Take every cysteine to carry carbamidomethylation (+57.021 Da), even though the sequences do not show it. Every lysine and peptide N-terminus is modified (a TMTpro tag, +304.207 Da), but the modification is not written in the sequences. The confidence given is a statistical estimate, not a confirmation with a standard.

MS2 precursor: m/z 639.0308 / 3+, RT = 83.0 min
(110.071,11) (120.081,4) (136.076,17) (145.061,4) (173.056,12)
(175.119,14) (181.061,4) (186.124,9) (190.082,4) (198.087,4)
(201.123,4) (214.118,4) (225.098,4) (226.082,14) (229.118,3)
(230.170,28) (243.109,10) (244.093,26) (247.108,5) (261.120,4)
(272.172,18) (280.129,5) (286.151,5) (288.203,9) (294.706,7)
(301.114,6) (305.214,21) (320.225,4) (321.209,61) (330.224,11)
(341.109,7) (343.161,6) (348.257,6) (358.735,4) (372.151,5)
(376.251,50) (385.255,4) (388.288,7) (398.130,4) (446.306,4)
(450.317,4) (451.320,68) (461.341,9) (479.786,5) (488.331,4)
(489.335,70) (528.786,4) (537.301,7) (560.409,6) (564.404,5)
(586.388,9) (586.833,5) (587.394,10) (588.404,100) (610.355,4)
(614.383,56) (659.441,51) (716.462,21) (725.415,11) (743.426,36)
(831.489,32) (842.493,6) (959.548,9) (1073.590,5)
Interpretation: AIVAGDQNVEYK
Reliability: 0.99
Mods: only the fixed ones
Formula: C73[13C]14H141N17[15N]4O26
Share of listed intensity explained: 69%
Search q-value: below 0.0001
Source protein: Four and a half LIM domains protein 1 (FHL1, Q13642)
Precursor neutral mass: 1914.071 Da
Stretches of unproven order: none
Marked peaks: immonium Y (136.076); int GD-CO (145.061); int GD (173.056); int NV-CO (186.124); int VE-CO (201.123); int NV (214.118); int VE (229.118); int QN (243.109); int DQ (244.093); int GDQ (301.114); tag ion (305.214); int NVE (343.161); a1 (348.257); int AGDQ (372.151); b1 (376.251); y1 (451.320); a2 (461.341); b2 (489.335); a3 (560.409); b3 (588.404); y2 (614.383); b4 (659.441); b5 (716.462); y3-H2O (725.415); y3 (743.426); b6 (831.489); y4 (842.493); b7 (959.548); b8 (1073.590)

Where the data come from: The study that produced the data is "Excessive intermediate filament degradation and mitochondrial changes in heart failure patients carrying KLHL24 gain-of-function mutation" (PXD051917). The material is from Homo sapiens. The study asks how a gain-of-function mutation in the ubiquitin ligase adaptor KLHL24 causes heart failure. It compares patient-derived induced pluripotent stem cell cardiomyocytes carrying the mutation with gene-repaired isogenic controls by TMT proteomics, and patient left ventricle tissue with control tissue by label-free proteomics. Cleaved with trypsin. The spectra come from Orbitrap Exploris 480, and fragmentation was by HCD.